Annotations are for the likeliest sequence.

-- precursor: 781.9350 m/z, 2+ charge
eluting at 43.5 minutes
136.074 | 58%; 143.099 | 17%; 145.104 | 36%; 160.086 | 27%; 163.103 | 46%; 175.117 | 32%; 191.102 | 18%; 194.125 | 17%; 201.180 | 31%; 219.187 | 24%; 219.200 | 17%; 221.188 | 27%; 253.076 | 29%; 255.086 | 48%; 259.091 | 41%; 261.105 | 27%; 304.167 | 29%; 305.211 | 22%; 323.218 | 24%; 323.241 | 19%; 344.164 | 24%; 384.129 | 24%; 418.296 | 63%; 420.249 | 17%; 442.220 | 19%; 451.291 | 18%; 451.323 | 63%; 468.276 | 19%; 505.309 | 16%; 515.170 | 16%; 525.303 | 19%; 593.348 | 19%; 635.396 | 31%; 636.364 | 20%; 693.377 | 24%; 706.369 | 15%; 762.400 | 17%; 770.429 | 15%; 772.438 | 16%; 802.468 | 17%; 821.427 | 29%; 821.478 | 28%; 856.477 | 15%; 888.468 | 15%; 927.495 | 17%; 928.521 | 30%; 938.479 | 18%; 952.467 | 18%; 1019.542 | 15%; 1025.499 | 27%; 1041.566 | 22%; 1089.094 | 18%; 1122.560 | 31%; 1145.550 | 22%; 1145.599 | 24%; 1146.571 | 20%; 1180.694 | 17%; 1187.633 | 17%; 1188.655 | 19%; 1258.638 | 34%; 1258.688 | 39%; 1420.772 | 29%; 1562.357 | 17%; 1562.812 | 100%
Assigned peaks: 175.12 = y1; 635.40 = y5; 927.50 = y7; 1145.55 = y9; 418.30 = b1; 636.36 = b3; 1041.57 = b6; 136.07 = imm Y; 305.21 = intact tag
Shortlist: {"[+304.2054]-LSMYEIYIAR": "near certain, 98%"}
Modified residues: an iTRAQ 8-plex tag on the N-terminus; Calculated monoisotopic mass: 1561.8481 Da; Precursor error: +4.7 ppm; Explained intensity: 17%; Precursor neutral mass: 1561.855 Da; Order not fixed by the main ion series: S2-M3, Y4-E5, Y7-A9

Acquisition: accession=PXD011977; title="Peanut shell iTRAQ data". The origin of the sample is Arachis hypogaea. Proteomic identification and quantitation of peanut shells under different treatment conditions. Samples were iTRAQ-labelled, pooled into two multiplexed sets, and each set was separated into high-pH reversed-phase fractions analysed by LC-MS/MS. Sample conditions: run type: fraction series; material: shell; extract: high-pH reversed-phase peptide fraction; itraq channels: mixed treatment conditions. Proteolysis was carried out with trypsin. The instrument in this experiment was TripleTOF 5600.